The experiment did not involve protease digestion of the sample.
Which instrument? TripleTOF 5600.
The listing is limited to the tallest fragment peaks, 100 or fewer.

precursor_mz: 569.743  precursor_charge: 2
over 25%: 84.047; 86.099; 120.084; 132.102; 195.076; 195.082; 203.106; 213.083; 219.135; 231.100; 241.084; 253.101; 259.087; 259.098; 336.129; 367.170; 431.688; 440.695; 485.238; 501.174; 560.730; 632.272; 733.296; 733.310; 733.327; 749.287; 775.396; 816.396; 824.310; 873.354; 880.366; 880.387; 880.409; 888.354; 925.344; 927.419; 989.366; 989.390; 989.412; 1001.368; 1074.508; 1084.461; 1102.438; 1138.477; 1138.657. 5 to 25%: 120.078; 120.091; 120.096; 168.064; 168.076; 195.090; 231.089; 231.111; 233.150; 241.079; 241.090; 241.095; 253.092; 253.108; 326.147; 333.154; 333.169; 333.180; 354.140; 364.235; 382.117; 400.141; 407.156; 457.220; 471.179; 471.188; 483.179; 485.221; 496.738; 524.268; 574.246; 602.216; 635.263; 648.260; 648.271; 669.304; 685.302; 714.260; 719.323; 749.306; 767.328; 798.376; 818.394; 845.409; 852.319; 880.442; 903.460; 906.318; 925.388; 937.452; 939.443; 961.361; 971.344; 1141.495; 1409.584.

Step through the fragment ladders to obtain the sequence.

For the precursor at m/z 569.743 in charge state 2+, the neutral mass is 1137.471 Da.

y series | from C-terminus | start H2O + H+ (19.018):
y1 132.102: +113.084 = L/I
y2 233.150: +101.048 = T
y4 485.238: +252.088 = a gap (could be D + H, in either order)
y5 632.272: +147.034 = M(+15.99)
y6 733.327: +101.055 = T
y7 880.387: +147.060 = F
Beyond the last y ion, up to the whole peptide (MH+): 258.09 = possibly E + E

These steps get as far as {258.09}FTM(ox){252.088}TL, leaving the gaps open. Mass does not tell L from I, so L stands for either.

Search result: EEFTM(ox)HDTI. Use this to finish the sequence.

EE weighs 258.085, for the gap of 258.09.
HD weighs 252.086, for the gap of 252.088.
Total: 1137.465 Da calculated, 1137.471 Da from the precursor.

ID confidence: confident
Labelled peaks: {"y1 +I": 132.102, "y2 +T": 233.150, "y4 +HD": 485.238, "y5 +M(ox)": 632.272, "y6 +T": 733.327, "y6 2+": 367.170, "y7 +F": 880.387, "y7 2+": 440.695, "b7": 906.318, "y7-H2O 2+": 431.688, "b2-H2O": 241.084, "b8-H2O": 989.366, "a2": 231.100, "precursor-H2O 2+": 560.730, "precursor": 1138.477, "internal HDT-H2O": 336.129, "internal HDT": 354.140, "internal TM(ox)HD": 501.174, "imm. L/I": 86.099, "imm. F": 120.078}